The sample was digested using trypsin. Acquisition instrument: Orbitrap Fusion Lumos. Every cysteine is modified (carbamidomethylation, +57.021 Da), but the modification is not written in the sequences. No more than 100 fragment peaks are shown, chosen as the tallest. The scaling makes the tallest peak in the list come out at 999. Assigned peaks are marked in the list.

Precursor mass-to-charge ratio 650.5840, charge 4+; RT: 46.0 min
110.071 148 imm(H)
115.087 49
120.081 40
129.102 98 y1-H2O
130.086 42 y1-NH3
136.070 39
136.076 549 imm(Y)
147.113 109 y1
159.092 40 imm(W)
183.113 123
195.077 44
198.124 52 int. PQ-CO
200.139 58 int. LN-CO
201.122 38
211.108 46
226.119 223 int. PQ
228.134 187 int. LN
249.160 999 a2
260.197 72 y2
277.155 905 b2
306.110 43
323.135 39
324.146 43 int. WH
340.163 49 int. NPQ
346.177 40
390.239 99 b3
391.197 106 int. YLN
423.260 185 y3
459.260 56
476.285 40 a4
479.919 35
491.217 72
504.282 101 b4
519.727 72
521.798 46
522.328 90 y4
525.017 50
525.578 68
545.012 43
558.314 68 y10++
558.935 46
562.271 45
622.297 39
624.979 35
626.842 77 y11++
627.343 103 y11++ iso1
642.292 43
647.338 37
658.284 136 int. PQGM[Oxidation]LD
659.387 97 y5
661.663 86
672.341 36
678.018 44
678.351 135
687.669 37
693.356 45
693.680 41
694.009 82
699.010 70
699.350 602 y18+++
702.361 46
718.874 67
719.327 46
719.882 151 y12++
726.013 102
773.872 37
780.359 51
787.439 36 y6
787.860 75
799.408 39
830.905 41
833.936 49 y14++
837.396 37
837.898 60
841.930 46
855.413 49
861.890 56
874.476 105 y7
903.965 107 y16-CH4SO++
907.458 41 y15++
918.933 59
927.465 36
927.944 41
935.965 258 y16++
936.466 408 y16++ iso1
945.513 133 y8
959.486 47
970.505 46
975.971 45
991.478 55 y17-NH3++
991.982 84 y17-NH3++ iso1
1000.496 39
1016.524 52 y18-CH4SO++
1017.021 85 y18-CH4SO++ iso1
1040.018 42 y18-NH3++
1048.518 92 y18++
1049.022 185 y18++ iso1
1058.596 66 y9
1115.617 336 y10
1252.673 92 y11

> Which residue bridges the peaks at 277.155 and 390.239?
Between the peaks lies a gap of 113.084, matching leucine or isoleucine (L/I), for which the residue mass is 113.084.

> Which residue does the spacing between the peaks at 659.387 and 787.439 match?
The gap equals 128.052 and corresponds to glutamine (Q), which has a residue mass of 128.059.

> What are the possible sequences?
IYLNPQGM[Oxidation]LDWHGLASQHVYLK
Confidence in the match: secure

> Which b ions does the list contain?
b2, b3 and b4.

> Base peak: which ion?
It is a2 at m/z 249.160: the first 2 residues (IY), charge 1+, minus CO.

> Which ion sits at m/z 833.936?
m/z: 833.936 | Ion: y14++ | Description: the last 14 residues (LDWHGLASQHVYLK), charge 2+